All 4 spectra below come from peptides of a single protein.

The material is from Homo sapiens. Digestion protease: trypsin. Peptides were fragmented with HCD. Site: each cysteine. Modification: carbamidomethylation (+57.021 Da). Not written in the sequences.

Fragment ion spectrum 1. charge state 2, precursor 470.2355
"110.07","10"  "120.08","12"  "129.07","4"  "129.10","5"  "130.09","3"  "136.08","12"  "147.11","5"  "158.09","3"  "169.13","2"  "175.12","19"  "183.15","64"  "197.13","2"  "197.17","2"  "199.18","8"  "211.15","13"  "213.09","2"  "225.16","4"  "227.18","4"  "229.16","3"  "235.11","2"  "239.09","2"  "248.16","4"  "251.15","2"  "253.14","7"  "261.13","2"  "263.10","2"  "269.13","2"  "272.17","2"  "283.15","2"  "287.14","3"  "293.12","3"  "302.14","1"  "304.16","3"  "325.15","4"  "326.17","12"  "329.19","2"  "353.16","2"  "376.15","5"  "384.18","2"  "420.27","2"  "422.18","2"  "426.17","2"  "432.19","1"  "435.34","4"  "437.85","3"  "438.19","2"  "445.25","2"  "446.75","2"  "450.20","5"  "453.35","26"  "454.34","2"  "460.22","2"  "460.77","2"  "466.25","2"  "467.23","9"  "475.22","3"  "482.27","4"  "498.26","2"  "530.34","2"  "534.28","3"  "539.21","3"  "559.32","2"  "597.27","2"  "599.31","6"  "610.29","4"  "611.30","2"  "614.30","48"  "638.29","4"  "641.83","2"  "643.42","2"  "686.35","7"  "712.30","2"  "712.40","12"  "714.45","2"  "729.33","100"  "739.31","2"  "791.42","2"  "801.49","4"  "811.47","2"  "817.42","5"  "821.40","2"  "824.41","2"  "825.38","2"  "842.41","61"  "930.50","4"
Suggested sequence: PLDFYER [very high, 99%]
What each peak is:
120.08,imm. F
136.08,imm. Y
158.09,y_1-NH3
175.12,y_1
183.15,a_2
211.15,b_2
235.11,DF-CO internal
263.10,DF internal
287.14,y_2-NH3
293.12,YE internal
304.16,y_2
326.17,b_3
426.17,DFY internal
450.20,y_3-NH3
467.23,y_3
597.27,y_4-NH3
614.30,y_4
712.30,y_5-NH3
729.33,y_5
824.41,y_6-H2O
825.38,y_6-NH3
842.41,y_6

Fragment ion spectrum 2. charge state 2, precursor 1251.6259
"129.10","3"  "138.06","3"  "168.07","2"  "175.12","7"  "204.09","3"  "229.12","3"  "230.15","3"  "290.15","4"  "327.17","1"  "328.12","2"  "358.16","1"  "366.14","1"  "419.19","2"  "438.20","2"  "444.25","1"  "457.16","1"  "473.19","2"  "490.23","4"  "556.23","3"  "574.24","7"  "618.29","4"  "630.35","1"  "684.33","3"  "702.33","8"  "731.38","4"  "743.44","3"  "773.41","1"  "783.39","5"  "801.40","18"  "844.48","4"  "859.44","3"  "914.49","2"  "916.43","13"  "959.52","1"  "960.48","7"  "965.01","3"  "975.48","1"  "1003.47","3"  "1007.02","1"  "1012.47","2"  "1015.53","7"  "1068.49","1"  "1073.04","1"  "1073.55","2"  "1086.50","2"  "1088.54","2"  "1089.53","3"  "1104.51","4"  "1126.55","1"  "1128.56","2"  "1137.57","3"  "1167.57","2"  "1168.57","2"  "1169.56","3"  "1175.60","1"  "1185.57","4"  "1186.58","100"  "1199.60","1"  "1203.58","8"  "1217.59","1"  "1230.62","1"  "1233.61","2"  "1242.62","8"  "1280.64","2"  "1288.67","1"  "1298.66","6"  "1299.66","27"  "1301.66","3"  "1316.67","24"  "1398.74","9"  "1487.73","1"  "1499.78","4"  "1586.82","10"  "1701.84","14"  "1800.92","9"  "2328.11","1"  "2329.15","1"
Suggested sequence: VEEDTKVN(deam)STVIPETQLQAEDR [very high, 99%]
What each peak is:
175.12,y_1
229.12,b_2
230.15,TK internal
290.15,y_2
358.16,b_3
419.19,y_3
444.25,DTKV internal
473.19,b_4
490.23,y_4
556.23,b_5-H2O
574.24,b_5
618.29,y_5
684.33,b_6-H2O
702.33,b_6
731.38,y_6
773.41,a_7
783.39,b_7-H2O
801.40,b_7
859.44,y_7
916.43,b_8
960.48,y_8
965.01,y_17++
1003.47,b_9
1007.02,b_18++
1015.53,y_18++
1073.04,y_19++
1073.55,y_19++ M+1
1086.50,b_10-H2O
1089.53,y_9
1104.51,b_10
1128.56,y_20-H2O++
1137.57,y_20++
1168.57,y_10-H2O
1169.56,y_10-NH3
1185.57,b_11-H2O
1186.58,y_10
1203.58,b_11
1242.62,precursor-H2O++
1288.67,a_12
1298.66,b_12-H2O
1299.66,y_11
1316.67,b_12
1398.74,y_12
1499.78,y_13
1586.82,y_14
1701.84,y_15
1800.92,y_16
2328.11,b_21

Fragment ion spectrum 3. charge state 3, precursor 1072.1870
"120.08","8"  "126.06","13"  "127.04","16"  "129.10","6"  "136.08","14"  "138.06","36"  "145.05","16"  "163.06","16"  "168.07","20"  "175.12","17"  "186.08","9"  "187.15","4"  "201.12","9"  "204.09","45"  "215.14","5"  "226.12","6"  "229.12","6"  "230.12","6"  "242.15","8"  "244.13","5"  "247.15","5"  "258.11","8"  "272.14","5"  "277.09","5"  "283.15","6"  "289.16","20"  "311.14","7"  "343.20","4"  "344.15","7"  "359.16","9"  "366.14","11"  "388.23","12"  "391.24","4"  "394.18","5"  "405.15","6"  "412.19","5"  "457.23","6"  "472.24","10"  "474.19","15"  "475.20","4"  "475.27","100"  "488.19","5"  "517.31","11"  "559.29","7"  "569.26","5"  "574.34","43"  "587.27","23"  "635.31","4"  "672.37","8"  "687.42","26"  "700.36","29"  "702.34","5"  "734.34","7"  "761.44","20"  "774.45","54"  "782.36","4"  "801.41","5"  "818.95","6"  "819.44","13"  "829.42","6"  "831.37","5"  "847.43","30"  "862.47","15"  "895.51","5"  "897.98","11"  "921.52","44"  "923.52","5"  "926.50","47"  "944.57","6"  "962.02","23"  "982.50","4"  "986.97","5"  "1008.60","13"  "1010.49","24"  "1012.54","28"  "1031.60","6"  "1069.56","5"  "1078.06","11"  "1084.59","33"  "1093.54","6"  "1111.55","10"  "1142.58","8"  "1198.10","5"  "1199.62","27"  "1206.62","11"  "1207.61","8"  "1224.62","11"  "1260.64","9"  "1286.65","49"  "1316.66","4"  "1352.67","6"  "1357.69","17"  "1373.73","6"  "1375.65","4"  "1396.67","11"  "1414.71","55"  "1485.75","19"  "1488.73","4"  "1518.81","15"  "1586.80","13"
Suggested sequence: DKDDILFYTLQEM(ox)TAGASDYFSLVSVNR [very high, 99%]
What each peak is:
120.08,imm. F
136.08,imm. Y
175.12,y_1
187.15,TL-CO internal
201.12,SL internal
215.14,TL internal
226.12,b_2-H2O
229.12,DI internal
230.12,TAG internal
242.15,LQ internal
244.13,b_2
258.11,QE internal
272.14,y_2-NH3
277.09,EM(ox) internal
283.15,FY-CO internal
289.16,y_2
311.14,FY internal
343.20,TLQ internal
344.15,DDI internal
359.16,b_3
388.23,y_3
394.18,FYT-H2O internal
405.15,QEM(ox) internal
412.19,FYT internal
472.24,KDDI internal
474.19,b_4
475.27,y_4
569.26,b_5-H2O
574.34,y_5
587.27,b_5
635.31,y_11-NH3++
687.42,y_6
700.36,b_6
774.45,y_7
819.44,a_7
829.42,b_7-H2O
847.43,b_7
921.52,y_8
982.50,a_8
986.97,y_18-H2O++
1010.49,b_8
1084.59,y_9
1093.54,b_9-H2O
1111.55,b_9
1199.62,y_10
1206.62,b_10-H2O
1207.61,b_10-NH3
1224.62,b_10
1286.65,y_11
1352.67,b_11
1357.69,y_12
1414.71,y_13
1485.75,y_14
1586.80,y_15

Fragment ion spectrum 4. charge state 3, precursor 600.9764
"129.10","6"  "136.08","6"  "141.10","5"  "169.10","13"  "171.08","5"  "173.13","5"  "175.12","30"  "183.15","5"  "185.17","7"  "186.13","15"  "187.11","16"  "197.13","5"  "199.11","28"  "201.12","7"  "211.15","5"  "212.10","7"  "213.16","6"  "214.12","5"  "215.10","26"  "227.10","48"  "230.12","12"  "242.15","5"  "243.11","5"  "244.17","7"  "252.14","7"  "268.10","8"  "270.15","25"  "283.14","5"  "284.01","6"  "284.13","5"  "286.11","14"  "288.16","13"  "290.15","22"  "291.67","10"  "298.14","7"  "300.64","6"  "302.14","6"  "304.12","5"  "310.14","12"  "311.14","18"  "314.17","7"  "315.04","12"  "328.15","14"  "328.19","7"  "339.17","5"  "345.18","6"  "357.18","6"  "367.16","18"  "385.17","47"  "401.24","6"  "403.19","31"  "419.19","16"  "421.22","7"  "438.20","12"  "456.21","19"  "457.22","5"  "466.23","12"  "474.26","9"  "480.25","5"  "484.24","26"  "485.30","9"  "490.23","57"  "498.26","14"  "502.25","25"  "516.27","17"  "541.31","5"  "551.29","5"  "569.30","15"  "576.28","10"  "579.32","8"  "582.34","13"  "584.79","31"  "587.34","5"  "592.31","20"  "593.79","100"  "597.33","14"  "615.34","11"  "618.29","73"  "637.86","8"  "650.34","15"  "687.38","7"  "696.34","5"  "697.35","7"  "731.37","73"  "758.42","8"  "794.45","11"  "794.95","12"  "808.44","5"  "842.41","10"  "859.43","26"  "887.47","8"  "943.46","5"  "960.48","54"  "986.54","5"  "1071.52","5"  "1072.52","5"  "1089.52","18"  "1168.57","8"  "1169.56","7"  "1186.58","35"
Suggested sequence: VN(deam)STVIPETQLQAEDR [very high, 99%]
What each peak is:
173.13,TV-CO internal
175.12,y_1
183.15,IP-CO internal
185.17,VI-CO internal
187.11,a_2
199.11,PE-CO internal
201.12,TV internal
211.15,IP internal
212.10,TQ-H2O internal
213.16,VI internal
215.10,b_2
227.10,PE internal
230.12,TQ internal
242.15,QL internal
270.15,STV-H2O internal
284.13,b_3-H2O
286.11,N(deam)ST-H2O internal
288.16,STV internal
290.15,y_2
300.64,y_5-H2O++
302.14,b_3
304.12,N(deam)ST internal
310.14,PET-H2O internal
328.15,PET internal
385.17,b_4-H2O
401.24,STVI internal
403.19,b_4
419.19,y_3
421.22,y_7-H2O++
474.26,a_5
484.24,b_5-H2O
490.23,y_4
502.25,b_5
569.30,PETQL internal
584.79,y_10-H2O++
593.79,y_10++
597.33,b_6-H2O
615.34,b_6
618.29,y_5
650.34,y_11++
697.35,PETQLQ internal
731.37,y_6
842.41,y_7-NH3
859.43,y_7
943.46,y_8-NH3
960.48,y_8
1071.52,y_9-H2O
1072.52,y_9-H2O M+1
1089.52,y_9
1168.57,y_10-H2O
1169.56,y_10-NH3
1186.58,y_10

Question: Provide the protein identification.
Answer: Cadherin-related family member 5 (CDHR5, Q9HBB8).

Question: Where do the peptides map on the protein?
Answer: VEEDTKVNSTVIPETQLQAEDR (133-154), VNSTVIPETQLQAEDR (139-154), DKDDILFYTLQEMTAGASDYFSLVSVNR (155-182), PLDFYER (190-196).

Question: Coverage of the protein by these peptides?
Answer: 57 out of 845 residues (7%).